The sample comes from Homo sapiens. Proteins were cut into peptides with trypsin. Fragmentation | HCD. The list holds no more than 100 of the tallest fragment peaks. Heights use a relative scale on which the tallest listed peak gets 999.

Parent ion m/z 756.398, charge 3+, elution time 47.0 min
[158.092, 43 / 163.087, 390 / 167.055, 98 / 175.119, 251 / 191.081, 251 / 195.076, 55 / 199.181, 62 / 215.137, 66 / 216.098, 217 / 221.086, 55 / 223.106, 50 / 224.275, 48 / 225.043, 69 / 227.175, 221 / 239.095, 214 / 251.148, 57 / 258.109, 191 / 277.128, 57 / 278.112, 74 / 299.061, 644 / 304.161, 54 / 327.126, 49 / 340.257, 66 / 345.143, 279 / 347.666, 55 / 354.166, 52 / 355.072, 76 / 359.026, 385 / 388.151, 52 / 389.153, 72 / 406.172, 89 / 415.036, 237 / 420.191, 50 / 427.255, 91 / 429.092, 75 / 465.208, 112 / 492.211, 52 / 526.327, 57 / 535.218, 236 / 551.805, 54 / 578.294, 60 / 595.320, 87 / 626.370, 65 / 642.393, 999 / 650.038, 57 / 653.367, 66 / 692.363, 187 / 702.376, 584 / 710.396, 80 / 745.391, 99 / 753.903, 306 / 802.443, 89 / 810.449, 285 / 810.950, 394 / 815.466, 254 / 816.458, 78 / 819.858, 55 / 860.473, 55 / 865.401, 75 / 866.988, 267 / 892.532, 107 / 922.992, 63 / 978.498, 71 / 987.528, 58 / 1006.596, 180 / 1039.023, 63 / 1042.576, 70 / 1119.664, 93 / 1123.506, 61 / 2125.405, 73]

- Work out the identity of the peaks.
  y1 +R (175.119), y2 +E (304.161), y5 +PLK (642.393), y7 +HL (892.532), y9 +LN (1119.664), y11^2 +GE (653.367), y12^2 +N (710.396), y13^2 +S (753.903), y14^2 +L (810.449), y15^2 +L (866.988), b1 +(carb)-F (191.081), b2 +S (278.112), b3 +Q (406.172), b4 +E (535.218), y1-NH3 (158.092), y13-NH3^2 (745.391), y16-NH3^2 (922.992), a1 (163.087), y14^2 13C (810.950)

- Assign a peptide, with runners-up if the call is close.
    (carb)-FSQELLSNGELNHLPLKER (0.99)

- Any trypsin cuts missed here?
  Count: 1. Location: after K17.